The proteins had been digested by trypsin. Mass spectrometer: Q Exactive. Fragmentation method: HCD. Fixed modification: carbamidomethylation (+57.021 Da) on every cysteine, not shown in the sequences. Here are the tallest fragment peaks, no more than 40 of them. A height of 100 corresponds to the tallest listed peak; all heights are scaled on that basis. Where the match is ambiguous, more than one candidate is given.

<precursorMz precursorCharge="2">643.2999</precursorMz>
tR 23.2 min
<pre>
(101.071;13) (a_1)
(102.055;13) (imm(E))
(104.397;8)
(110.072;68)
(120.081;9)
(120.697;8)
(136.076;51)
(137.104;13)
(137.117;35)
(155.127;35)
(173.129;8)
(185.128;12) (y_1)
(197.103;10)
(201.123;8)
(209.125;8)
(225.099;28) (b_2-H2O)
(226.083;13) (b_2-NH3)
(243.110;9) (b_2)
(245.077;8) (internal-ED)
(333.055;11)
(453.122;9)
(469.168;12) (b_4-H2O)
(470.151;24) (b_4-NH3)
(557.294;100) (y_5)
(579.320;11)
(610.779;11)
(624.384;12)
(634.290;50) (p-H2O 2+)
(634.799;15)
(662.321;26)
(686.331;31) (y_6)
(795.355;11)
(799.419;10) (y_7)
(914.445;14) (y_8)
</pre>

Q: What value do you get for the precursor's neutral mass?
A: Evaluating 2 × (m/z − 1.00728) gives 1284.585 Da.

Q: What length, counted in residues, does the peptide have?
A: Residues: 11.

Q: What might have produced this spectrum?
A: QNEDIEPTSSR[Label:13C(6)15N(4)]
P(correct): 99%

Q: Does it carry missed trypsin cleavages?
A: Missed cleavages: none.

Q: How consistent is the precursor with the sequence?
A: By calculation the m/z is 643.2983, which means an error of +2.4 ppm.

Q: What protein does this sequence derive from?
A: WD repeat-containing protein 70 (WDR70, Q9NW82, Homo sapiens), residues 76 to 86.